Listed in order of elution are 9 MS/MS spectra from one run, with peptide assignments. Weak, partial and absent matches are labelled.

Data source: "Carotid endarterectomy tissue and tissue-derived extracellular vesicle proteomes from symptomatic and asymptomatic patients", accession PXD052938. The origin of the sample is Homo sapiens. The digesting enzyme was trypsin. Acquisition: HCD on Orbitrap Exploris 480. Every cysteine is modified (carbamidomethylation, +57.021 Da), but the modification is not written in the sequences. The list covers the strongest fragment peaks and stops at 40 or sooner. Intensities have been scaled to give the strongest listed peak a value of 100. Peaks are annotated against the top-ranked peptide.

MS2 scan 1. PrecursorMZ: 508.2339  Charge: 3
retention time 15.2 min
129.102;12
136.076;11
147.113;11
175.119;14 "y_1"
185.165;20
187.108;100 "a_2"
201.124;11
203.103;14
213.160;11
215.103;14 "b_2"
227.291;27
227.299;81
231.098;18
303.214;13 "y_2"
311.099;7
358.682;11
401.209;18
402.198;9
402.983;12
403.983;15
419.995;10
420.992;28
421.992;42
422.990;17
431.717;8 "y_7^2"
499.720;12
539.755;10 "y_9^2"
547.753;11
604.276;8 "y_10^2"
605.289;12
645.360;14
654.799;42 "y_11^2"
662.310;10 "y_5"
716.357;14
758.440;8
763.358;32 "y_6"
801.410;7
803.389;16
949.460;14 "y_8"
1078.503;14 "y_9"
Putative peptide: DVTEESVTEDDKR
ID confidence: very high, 99%
Also possible: -

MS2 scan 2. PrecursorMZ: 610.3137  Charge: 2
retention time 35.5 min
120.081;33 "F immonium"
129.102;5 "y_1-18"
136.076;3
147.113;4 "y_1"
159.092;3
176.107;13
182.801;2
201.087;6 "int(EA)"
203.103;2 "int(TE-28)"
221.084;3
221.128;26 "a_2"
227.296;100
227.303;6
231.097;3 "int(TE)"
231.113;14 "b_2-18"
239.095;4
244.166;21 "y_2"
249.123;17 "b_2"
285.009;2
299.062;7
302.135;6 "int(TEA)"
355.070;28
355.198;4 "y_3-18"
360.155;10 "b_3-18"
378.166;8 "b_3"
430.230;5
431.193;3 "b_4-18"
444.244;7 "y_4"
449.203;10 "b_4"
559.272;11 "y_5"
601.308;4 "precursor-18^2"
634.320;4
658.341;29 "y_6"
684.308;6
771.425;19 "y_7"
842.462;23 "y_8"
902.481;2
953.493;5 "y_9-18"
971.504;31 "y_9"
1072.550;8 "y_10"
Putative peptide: FTEAIVDAEPK
ID confidence: very high, 99%
Also possible: -

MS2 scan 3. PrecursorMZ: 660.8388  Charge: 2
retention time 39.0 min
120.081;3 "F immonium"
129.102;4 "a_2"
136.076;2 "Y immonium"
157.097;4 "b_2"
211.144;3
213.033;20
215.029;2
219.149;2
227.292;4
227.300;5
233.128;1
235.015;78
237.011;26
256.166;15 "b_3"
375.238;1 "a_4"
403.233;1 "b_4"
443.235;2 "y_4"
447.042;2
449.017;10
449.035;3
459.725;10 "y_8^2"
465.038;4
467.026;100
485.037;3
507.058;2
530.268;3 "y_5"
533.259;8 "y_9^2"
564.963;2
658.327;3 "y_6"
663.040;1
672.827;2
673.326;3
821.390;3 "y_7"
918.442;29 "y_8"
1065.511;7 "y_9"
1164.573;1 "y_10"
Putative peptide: GVVFPYQSPNGR
ID confidence: very high, 99%
Also possible: -

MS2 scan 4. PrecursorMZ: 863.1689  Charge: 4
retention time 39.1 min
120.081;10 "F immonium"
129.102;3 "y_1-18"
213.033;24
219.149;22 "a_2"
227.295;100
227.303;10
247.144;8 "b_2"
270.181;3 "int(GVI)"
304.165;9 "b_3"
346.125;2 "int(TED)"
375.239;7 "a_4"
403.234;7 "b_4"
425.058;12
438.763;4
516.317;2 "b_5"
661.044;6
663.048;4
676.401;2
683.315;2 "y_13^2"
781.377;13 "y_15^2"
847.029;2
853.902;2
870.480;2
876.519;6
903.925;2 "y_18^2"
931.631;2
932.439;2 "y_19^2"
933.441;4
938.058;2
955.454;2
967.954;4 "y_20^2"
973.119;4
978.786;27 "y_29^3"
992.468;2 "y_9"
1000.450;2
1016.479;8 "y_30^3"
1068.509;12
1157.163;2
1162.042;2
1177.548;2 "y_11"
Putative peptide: FVGVIPQYHSSVNSAGSSAPVSTANSTEDARDAK
ID confidence: high, 90%
Also possible: -

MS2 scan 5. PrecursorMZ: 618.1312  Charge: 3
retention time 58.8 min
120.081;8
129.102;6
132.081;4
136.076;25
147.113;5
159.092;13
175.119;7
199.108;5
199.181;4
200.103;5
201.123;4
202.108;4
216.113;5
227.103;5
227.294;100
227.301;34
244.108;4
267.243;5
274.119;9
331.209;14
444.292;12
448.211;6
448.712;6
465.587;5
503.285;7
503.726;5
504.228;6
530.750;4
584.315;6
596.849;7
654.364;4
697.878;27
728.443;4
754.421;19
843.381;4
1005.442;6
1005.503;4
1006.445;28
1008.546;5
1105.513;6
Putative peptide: unknown

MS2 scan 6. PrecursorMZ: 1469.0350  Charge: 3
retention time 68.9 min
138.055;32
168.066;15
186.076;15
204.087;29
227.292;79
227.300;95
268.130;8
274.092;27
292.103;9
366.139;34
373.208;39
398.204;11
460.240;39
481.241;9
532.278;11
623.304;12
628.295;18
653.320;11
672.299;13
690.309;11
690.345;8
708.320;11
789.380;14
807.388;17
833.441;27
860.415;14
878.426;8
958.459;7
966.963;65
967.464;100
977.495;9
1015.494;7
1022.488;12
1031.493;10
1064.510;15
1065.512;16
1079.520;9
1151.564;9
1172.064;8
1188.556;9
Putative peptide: none found

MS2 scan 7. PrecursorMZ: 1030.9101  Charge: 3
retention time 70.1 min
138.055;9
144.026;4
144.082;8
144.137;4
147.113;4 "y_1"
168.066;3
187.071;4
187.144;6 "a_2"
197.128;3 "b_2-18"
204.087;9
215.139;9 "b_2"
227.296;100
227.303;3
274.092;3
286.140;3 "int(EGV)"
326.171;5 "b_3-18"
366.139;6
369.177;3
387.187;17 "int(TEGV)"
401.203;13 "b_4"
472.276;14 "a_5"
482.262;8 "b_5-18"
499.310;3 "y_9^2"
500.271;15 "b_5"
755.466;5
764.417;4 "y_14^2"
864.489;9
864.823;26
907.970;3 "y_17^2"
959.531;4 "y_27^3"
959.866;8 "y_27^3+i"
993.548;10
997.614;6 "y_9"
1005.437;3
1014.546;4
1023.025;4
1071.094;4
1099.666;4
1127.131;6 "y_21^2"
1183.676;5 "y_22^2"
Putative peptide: ITEGVPQLLIVLTADRSGDDVRNPSVVVK
ID confidence: high, 90%
Also possible: -

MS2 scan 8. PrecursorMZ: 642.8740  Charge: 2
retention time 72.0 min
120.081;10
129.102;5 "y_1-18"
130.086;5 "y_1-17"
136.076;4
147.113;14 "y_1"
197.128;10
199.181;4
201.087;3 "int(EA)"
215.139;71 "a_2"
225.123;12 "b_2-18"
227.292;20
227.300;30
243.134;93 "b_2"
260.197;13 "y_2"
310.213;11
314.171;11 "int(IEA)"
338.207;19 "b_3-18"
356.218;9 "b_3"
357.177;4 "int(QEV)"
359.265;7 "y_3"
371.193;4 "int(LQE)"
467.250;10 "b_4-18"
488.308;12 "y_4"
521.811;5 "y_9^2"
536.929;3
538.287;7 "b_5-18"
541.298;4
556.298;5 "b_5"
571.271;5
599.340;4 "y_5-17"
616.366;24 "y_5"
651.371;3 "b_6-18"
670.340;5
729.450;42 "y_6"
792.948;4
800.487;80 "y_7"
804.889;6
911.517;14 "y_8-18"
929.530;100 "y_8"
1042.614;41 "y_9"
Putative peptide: ELIEALQEVLK
ID confidence: very high, 99%
Also possible: -

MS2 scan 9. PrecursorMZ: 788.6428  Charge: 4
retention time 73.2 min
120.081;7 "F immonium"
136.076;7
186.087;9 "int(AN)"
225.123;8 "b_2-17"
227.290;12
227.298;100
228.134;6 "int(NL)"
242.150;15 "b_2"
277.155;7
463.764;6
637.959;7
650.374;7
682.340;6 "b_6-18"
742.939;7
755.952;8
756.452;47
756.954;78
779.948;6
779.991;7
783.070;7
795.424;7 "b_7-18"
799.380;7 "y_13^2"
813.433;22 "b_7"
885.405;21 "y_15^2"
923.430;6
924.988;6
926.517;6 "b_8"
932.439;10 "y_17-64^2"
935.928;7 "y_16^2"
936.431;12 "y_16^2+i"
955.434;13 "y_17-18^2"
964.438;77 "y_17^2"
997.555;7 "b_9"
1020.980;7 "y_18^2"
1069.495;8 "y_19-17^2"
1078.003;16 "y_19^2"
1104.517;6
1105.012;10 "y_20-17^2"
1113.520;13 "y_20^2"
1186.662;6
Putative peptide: LQELESLIANLGTGDEM[+15.9949]VTDQAFEDRLK
ID confidence: high, 90%
Also possible: -